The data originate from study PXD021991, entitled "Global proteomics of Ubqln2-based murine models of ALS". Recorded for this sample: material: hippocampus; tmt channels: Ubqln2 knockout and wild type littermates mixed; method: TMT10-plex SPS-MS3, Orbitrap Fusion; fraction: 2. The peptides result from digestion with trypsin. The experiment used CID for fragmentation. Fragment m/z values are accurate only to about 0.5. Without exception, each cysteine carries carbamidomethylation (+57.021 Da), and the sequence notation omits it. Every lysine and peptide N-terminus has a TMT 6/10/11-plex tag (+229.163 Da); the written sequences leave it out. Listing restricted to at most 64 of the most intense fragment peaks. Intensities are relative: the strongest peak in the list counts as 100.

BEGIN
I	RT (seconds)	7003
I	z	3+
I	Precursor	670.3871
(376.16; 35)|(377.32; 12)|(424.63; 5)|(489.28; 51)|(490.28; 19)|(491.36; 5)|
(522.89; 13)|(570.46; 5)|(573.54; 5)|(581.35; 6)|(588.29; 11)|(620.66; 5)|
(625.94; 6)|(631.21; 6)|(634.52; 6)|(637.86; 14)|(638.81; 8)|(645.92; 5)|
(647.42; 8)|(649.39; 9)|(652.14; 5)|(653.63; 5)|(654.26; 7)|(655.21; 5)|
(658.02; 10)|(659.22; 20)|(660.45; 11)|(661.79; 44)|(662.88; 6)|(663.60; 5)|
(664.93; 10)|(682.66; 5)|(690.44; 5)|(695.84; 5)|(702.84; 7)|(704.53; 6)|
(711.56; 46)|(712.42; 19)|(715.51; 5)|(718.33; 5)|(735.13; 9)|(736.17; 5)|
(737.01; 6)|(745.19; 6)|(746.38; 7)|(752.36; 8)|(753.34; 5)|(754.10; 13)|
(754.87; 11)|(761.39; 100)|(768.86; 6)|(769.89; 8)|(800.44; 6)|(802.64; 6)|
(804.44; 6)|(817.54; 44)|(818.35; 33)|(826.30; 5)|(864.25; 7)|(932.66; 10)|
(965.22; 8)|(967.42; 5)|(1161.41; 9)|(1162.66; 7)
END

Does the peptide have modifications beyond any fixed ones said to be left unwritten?
Yes, list oxidation on M2 and oxidation on M11.

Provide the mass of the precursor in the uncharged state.
Take the m/z, subtract 1.00728, multiply what remains by 3, and you get 2008.139 Da.

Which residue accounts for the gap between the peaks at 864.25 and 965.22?
They sit 100.97 apart, and that matches threonine (T) (residue mass 101.05).

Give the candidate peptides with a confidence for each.
* TM(ox)TGLDTPVLM(ox)VIK: 0.99

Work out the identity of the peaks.
b_12++ = 761.39 | y_2 = 489.28 | b_11++ = 711.56 | b_13++ = 817.54 | y_1 = 376.16 | y_2 M+1 = 490.28 | b_10++ = 637.86 | y_7++ or b_8-H2O++ = 522.89 | y_1 M+1 = 377.32 | y_3 = 588.29 | b_9 = 1161.41 | y_4 = 735.13 | b_7 = 965.22 | b_6 = 864.25 | b_9++ = 581.35 | y_4-NH3 = 718.33 | y_4 M+1 = 736.17

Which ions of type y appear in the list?
y1, y2, y3 and y4.